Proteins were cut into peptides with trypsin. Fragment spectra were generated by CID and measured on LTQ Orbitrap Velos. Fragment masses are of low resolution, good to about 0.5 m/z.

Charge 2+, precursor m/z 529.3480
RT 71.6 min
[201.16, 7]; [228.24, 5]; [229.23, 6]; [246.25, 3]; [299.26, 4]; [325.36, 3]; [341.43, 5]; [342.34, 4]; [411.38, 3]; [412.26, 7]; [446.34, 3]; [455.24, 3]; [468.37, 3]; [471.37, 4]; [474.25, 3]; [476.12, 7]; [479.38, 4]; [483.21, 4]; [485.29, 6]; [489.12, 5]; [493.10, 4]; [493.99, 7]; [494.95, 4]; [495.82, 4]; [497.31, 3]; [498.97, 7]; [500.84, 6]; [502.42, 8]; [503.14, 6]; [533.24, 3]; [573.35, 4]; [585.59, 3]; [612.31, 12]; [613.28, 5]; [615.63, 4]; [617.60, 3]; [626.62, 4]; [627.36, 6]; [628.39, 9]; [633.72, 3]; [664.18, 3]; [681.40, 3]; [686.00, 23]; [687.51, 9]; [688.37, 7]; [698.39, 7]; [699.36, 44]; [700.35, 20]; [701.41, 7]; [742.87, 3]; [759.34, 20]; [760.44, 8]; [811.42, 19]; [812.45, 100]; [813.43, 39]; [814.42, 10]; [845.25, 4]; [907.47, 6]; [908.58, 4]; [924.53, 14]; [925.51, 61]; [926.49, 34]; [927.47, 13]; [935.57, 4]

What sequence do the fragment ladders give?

Precursor at m/z 529.3480 and 2+, hence neutral mass 1056.681 Da.

From a start of water plus a proton (19.018), the y ions read from the C-terminal end:
y? 412.26: +393.24 = a stretch of undetermined residues
y? 612.31: +200.05 = perhaps A + E, or L/I + S, or T + V (order unknown)
y? 699.36: +87.05 = S
y? 812.45: +113.09 = L/I
y? 925.51: +113.06 = L/I
MH+ exceeds the last y ion by 132.18, corresponding to a stretch of undetermined residues

From a start of one proton (1.007), the b ions read from the N-terminal end:
b2 246.25: +245.24 = perhaps M + N (order unknown)
b4 446.34: +200.09 = perhaps A + E, or L/I + S, or T + V (order unknown)
b5 533.24: +86.90 = S

b 533.24 plus y 412.26 differs from the neutral mass plus two protons by 113.20 = L/I

Partial sequence: <132.18>LLSSL<393.24>. Read L as L or I.

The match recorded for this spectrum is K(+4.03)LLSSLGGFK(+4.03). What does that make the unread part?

132.18 = K(+4.03) (calculated 132.120)
393.24 = GGFK(+4.03) (calculated 393.231)
Its calculated mass is 1056.678 Da, and the precursor gives 1056.681.

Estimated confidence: 99%
Fragment ions: 812.45: y8, 925.51: y9, 699.36: y7, 813.43: y8 isotope, 926.49: y9 isotope, 700.35: y7 isotope, 612.31: y6, 628.39: b6-H2O, 412.26: y4, 229.23: b2-NH3, 613.28: y6 isotope, 228.24: b2-H2O, 681.40: y7-H2O, 446.34: b4, 246.25: b2, 533.24: b5